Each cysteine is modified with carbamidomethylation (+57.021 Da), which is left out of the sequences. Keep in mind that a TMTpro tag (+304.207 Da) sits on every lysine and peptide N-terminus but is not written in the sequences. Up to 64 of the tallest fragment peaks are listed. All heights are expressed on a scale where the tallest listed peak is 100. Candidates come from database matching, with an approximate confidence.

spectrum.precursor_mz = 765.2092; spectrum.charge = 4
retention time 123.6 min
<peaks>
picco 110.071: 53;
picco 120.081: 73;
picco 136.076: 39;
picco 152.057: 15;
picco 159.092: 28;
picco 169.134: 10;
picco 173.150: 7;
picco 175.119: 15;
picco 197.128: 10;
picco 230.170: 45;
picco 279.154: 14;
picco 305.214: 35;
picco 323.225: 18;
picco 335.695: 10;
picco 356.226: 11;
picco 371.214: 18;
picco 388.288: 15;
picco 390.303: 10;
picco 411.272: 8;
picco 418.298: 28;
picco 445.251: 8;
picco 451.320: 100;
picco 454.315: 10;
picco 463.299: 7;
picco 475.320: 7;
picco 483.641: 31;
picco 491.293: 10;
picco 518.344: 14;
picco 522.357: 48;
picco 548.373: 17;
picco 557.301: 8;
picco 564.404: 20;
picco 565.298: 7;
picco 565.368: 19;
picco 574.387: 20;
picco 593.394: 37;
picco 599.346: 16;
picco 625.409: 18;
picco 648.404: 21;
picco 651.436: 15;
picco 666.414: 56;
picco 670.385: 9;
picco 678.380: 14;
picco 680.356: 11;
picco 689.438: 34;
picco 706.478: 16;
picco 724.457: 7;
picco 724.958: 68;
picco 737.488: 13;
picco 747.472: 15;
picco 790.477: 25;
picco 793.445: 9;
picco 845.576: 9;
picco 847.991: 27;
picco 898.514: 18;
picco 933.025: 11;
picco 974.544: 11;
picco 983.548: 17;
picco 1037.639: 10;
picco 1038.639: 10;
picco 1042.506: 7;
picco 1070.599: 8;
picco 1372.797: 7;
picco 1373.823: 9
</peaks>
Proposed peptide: KAVQLTQAMDTSTVGVLLAAK
Reliability: 99%
Theoretical neutral mass: 3056.8089 Da
Explained intensity: 37%
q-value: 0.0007
Species: Homo sapiens
Observed mass: 3056.808 Da
Residues whose order the peaks leave open: K1-V3, L5-T6, S12-G15, V16-L17
Annotation:
305.21 → cleaved tag
451.32 → y1
454.32 → b3++
518.34 → b4++
522.36 → y2
593.39 → y3
625.41 → b6++
689.44 → b7++
706.48 → y4
724.96 → b8++
790.48 → b9++
847.99 → b10++
898.51 → b11++
933.03 → b12-H2O++
983.55 → b13-H2O++
1070.60 → b15++

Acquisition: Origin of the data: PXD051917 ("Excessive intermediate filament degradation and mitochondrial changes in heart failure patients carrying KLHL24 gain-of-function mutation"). Biological source: Homo sapiens. The study asks how a gain-of-function mutation in the ubiquitin ligase adaptor KLHL24 causes heart failure. It compares patient-derived induced pluripotent stem cell cardiomyocytes carrying the mutation with gene-repaired isogenic controls by TMT proteomics, and patient left ventricle tissue with control tissue by label-free proteomics. Proteins were cut into peptides with trypsin. The instrument was Orbitrap Exploris 480, and the fragmentation method was HCD.